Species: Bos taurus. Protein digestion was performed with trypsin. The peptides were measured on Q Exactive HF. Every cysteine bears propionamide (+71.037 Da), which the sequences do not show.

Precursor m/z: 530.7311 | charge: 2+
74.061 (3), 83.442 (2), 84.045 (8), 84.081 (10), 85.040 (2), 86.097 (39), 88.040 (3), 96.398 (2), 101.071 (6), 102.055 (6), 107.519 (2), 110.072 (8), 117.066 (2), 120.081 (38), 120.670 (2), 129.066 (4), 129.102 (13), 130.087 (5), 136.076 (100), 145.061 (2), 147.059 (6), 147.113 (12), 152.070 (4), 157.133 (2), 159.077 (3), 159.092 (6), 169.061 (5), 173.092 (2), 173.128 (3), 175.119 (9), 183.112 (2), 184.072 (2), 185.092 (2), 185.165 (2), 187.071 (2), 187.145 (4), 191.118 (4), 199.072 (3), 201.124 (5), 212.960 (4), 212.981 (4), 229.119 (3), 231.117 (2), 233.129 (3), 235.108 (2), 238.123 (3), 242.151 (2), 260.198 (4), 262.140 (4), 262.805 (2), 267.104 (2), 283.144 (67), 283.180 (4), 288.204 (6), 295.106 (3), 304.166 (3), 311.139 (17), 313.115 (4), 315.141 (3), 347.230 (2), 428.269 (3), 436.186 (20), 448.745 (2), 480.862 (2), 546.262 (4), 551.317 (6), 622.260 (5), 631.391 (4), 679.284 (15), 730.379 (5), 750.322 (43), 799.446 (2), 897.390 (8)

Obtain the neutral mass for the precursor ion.
The value is 1059.448 Da, the product of (m/z − 1.00728) and 2.

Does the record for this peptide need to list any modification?
No, nothing to report.

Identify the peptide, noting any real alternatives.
{"YFAGWCDK": 0.99}

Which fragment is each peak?
136.076 [imm Y], 283.144 [a2], 750.322 [y6], 120.081 [imm F], 436.186 [y3], 311.139 [b2], 679.284 [y5], 129.102 [y1-H2O], 147.113 [y1], 84.081 [imm K-NH3], 897.390 [y7], 101.071 [AG-CO internal], 159.092 [imm W], 130.087 [y1-NH3], 622.260 [y4], 262.140 [y2], 129.066 [AG internal], 88.040 [imm D]